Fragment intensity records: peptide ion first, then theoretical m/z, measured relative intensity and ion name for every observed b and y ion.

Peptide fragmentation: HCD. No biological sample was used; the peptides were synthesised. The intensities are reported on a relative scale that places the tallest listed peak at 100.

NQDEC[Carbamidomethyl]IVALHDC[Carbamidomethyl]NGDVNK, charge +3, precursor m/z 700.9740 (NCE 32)
147.113	37	y1
243.109	76	b2
261.156	76	y2
358.136	20	b3
360.224	47	y3
475.251	5	y4
487.178	10	b4
529.720	81	y9^2
532.273	12	y5
586.262	32	y10^2
621.780	77	y11^2
646.315	11	y6
647.209	5	b5
671.314	100	y12^2
727.856	44	y13^2
806.346	37	y7
807.872	36	y14^2
872.393	34	y15^2
921.373	76	y8
929.907	47	y16^2
930.399	51	b8
1058.432	89	y9
1171.516	38	y10
1242.553	62	y11
1341.622	30	y12
1454.706	4	y13

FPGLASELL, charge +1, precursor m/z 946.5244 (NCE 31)
245.128	31	b2
302.150	100	b3
415.234	46	b4
486.271	55	b5
573.303	30	b6
702.346	73	b7
799.456	52	y8
815.430	39	b8

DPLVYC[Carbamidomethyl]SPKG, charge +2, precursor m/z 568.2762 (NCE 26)
204.134	2	y2
213.087	22	b2
301.187	14	y3
326.171	70	b3
388.219	10	y4
425.239	27	b4
462.236	3	y8^2
510.763	19	y9^2
548.250	17	y5
588.303	4	b5
711.313	100	y6
748.333	2	b6
810.381	54	y7
835.365	2	b7
923.466	21	y8

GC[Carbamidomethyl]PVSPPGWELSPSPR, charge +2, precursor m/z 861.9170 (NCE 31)
175.119	2	y1
218.059	19	b2
272.172	2	y2
315.112	6	b3
414.181	6	b4
456.257	8	y4
501.213	9	b5
543.289	9	y5
563.288	11	y10^2
611.814	100	y11^2
655.330	8	y12^2
656.373	9	y6
753.391	7	y14^2
785.415	6	y7
971.495	4	y8
1028.516	10	y9
1125.569	35	y10
1222.621	90	y11
1309.654	50	y12
1408.722	5	y13
1505.775	11	y14

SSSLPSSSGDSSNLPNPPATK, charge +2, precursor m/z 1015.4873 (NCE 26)
248.160	2	y2
262.103	12	b3
375.187	5	b4
416.250	5	y4
513.303	35	y5
627.346	2	y6
724.399	38	y7
733.336	1	b8
828.397	100	y17^2
837.483	5	y8
884.939	11	y18^2
905.385	1	b10
951.526	4	y9
1038.558	4	y10
1125.590	6	y11
1297.638	10	y13
1306.576	10	b14
1384.670	9	y14
1471.702	5	y15
1517.671	7	b16
1558.734	6	y16
1655.787	35	y17

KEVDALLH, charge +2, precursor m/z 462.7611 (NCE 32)
156.077	100	y1
258.145	4	b2
269.161	27	y2
357.213	5	b3
382.245	5	y3
453.282	8	y4
472.240	4	b4
543.277	5	b5
568.309	9	y5
656.361	10	b6
667.377	16	y6
769.445	6	b7
796.420	14	y7

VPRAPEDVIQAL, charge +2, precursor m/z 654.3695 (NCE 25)
132.102	12	y1
203.139	25	y2
331.198	33	y3
353.230	3	b3
383.198	9	b7^2
424.267	4	b4
432.732	31	b8^2
444.282	8	y4
489.274	33	b9^2
553.304	100	b10^2
588.822	77	b11^2
604.835	4	y11^2
650.362	4	b6
765.389	24	b7
864.457	72	b8
884.472	1	y8
955.509	1	y9
977.541	94	b9
1105.600	33	b10
1176.637	4	b11

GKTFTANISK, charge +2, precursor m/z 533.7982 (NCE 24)
147.113	5	y1
186.124	100	b2
234.145	15	y2
287.171	15	b3
434.240	10	b4
505.287	5	y9^2
532.309	15	y5
633.357	25	y6
780.425	40	y7
833.452	5	b8
881.473	95	y8
920.484	5	b9

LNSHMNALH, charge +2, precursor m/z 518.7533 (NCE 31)
156.077	100	y1
228.134	6	b2
269.161	3	y2
340.198	2	y3
361.674	8	y6^2
405.190	12	y7^2
452.225	2	b4
454.241	4	y4
462.211	9	y8^2
583.266	2	b5
585.281	10	y5
697.309	2	b6
722.340	5	y6
768.346	11	b7
809.372	7	y7
881.430	7	b8
923.415	2	y8

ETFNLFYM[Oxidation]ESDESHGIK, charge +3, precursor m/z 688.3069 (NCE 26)
147.113	9	y1
231.098	8	b2
317.218	8	y3
393.193	1	y7^2
454.277	2	y4
492.209	2	b4
501.230	2	y9^2
541.309	2	y5
574.748	25	y10^2
605.293	4	b5
656.280	79	y11^2
670.352	9	y6
729.814	100	y12^2
752.361	2	b6
785.379	7	y7
786.356	44	y13^2
843.377	36	y14^2
872.411	19	y8
916.912	31	y15^2
1001.453	22	y9
1148.489	9	y10
1311.552	6	y11
1458.621	1	y12

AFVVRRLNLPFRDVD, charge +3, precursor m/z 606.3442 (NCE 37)
134.045	17	y1
219.113	52	b2
233.113	7	y2
318.181	13	b3
365.230	20	b6^2
374.685	19	y6^2
421.772	4	b7^2
478.793	24	b8^2
504.241	4	y4
535.335	50	b9^2
573.351	4	b5
583.861	4	b10^2
622.841	9	y10^2
651.310	19	y5
657.396	22	b11^2
735.446	6	b12^2
748.362	100	y6
799.960	4	y13^2
861.446	17	y7
975.489	13	y8
1088.573	9	y9

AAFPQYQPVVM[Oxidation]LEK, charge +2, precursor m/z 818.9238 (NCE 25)
290.150	3	b3
389.239	1	y3
515.261	1	b5
536.275	2	y4
635.343	2	y5
674.352	100	y11^2
678.325	3	b6
747.887	22	y12^2
806.383	4	b7
831.464	16	y7
959.523	5	y8
1122.586	8	y9
1250.645	2	y10
1347.698	8	y11